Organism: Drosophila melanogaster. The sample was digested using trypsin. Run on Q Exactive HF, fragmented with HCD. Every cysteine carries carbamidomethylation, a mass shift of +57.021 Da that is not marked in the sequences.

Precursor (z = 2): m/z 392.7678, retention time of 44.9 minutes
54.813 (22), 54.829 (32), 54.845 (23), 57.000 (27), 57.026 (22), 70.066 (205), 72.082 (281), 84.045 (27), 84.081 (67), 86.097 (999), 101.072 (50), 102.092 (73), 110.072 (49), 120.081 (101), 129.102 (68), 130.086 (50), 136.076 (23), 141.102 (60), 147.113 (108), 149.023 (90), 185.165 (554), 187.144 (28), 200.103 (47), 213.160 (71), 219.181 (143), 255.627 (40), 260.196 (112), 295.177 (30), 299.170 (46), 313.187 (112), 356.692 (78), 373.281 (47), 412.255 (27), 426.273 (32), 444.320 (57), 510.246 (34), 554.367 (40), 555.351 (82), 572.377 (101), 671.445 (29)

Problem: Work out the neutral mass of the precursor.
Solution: Neutral mass: 783.521 Da; formula: (m/z − 1.00728) × 2.

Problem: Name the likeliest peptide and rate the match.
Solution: LVQALLK
Match confidence: almost certain

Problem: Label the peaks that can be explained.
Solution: immonium V (72.08) | immonium Q-NH3 (84.05) | immonium K-NH3 (84.08) | immonium L/I (86.10) | immonium Q (101.07) | y1-H2O (129.10) | y1-NH3 (130.09) | y1 (147.11) | a2 (185.17) | int QA (200.10) | b2 (213.16) | y2 (260.20) | int VQA (299.17) | int QAL (313.19) | y3 (373.28) | b4 (412.26) | int QALL (426.27) | y4 (444.32) | y5-NH3 (555.35) | y5 (572.38) | y6 (671.45)